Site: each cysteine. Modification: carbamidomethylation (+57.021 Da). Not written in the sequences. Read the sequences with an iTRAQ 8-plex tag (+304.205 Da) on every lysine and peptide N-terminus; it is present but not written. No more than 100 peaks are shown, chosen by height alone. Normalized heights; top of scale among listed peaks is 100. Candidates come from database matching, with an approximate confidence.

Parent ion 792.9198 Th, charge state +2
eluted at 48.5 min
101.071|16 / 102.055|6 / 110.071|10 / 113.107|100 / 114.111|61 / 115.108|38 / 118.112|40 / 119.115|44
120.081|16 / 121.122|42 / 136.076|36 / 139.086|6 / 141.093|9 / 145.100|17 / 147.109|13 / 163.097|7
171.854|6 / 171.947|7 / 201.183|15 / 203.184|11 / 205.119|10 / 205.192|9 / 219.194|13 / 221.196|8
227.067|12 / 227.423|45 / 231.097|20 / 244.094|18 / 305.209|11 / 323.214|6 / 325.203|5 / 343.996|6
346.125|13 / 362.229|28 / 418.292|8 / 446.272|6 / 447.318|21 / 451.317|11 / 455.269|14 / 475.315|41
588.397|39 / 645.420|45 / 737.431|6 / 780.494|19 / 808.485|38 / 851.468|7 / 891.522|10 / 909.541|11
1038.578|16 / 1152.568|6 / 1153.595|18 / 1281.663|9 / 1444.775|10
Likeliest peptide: GILGYTEDQVVS, 99%
Modified residues: only the fixed ones
Formula: C63[13C]7H113N16[15N]O24
Intensity explained: 72%
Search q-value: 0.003
Measured neutral mass: 1583.825 Da
Termini: one end was not made by the enzyme
Order not shown by the fragments: V11-S12
Matched peaks: 205.119 y2, 362.229 b1, 475.315 b2, 588.397 b3, 645.420 b4, 808.485 b5, 909.541 b6, 1038.578 b7, 1153.595 b8, 1281.663 b9, 891.522 b6-18, 447.318 a2, 780.494 a5, 231.097 int. TE, 244.094 int. DQ, 346.125 int. TED, 101.071 imm. Q, 102.055 imm. E, 136.076 imm. Y, 305.209 tag ion, 113.107 reporter ion, 114.111 reporter ion, 115.108 reporter ion, 118.112 reporter ion, 119.115 reporter ion, 121.122 reporter ion

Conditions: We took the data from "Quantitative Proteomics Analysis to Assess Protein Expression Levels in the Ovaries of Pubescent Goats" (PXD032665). Source species: Capra hircus. Sample details: strain: Anhui white goat; material: ovary; itraq mix: prepubertal and pubertal ovaries. Digestion enzyme: trypsin. The mass spectrometer was Q Exactive HF.